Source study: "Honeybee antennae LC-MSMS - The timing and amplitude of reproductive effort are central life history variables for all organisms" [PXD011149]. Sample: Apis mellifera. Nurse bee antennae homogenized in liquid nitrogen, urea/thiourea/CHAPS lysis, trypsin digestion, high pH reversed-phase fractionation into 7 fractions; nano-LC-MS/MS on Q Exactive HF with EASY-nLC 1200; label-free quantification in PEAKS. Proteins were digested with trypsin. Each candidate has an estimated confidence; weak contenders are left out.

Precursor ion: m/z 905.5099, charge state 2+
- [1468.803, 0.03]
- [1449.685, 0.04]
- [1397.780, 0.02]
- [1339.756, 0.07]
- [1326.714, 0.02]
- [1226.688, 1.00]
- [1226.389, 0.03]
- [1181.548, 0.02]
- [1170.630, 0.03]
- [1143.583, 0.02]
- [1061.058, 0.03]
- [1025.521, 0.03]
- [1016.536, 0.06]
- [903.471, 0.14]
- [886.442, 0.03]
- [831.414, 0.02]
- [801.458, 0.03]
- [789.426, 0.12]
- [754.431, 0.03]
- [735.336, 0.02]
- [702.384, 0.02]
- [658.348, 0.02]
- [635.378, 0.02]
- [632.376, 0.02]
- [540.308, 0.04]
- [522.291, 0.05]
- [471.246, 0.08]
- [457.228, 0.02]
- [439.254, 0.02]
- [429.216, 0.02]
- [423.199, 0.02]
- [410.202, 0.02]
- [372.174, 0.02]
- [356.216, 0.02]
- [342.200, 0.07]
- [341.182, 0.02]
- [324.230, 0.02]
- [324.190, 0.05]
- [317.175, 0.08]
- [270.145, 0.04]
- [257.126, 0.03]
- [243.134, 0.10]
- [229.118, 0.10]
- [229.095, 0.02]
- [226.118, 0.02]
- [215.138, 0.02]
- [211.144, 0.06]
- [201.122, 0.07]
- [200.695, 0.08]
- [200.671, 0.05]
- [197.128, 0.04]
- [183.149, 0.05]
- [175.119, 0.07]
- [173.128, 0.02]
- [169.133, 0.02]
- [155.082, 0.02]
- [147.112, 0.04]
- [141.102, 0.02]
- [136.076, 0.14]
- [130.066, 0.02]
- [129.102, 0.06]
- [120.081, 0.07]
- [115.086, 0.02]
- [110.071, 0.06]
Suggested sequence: EVIELPLLNPELFQR
Confidence: confident
Modified residues: none | Chemical formula: C84H136N20O24 | Calculated mass: 1809.0036 Da | Share of listed intensity explained: 62% | Bond coverage: 8 of 14 | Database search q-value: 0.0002 | Protein's organism: Apis mellifera
What each peak is: imm F (120.081), y1 (175.119), internal LP-CO (183.149), a2 (201.122), internal LP (211.144), internal IE-CO (215.138), b2 (229.118), internal IE (243.134), b3-H2O (324.190), internal LPL (324.230), b3 (342.200), internal IEL (356.216), b4 (471.246), y6 (789.426), y7-NH3 (886.442), y7 (903.471), y8 (1016.536), y10 (1226.688), y11 (1339.756), y12 (1468.803)